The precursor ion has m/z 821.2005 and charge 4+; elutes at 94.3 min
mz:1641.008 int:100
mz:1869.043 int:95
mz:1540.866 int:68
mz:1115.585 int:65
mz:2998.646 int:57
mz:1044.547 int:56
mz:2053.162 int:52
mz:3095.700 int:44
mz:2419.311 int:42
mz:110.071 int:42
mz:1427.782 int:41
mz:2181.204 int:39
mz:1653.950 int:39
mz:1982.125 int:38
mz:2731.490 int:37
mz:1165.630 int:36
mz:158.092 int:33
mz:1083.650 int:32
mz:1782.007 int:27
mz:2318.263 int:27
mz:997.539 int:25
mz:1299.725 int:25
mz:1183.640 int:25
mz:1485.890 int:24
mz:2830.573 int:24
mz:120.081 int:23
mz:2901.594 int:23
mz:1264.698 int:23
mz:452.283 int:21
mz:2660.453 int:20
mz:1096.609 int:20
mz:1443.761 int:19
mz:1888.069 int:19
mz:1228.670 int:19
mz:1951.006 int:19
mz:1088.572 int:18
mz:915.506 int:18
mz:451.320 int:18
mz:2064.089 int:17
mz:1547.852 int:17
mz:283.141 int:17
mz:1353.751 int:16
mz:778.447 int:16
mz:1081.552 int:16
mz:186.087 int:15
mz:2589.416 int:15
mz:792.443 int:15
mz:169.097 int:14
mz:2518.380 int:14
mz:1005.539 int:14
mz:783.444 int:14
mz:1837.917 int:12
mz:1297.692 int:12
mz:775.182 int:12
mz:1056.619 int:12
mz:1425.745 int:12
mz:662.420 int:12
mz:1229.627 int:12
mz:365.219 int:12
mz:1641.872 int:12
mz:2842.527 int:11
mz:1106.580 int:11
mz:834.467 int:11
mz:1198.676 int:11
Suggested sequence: NAPPAVAAAVTHEAISQLLQTDLSEFK[TMTpro]R
Probability correct: 90%
Alternatives: none in contention
Modifications: a TMTpro tag on K27
Mass error: -0.3 ppm
Share of listed intensity explained: 34%
Backbone bonds with an ion: 12 of 27
Protein: Protein phosphatase 1F (Ppm1f, Q9WVR7)
Location: 69-96
Protein's organism: Rattus norvegicus
Measured neutral mass: 3280.773 Da
Peak annotations: 110.071 = immonium H; 120.081 = immonium F; 158.092 = a(2); 186.087 = b(2); 283.141 = b(3); 365.219 = int. PPAV; 1083.650 = y(6); 1198.676 = y(7); 1229.627 = b(13); 1299.725 = y(8); 1427.782 = y(9); 1540.866 = y(10); 1653.950 = y(11); 1782.007 = y(12); 1869.043 = y(13); 1982.125 = y(14); 2053.162 = y(15)

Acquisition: Taxonomy: Rattus norvegicus. Protease used: trypsin. The instrument used was Q Exactive HF.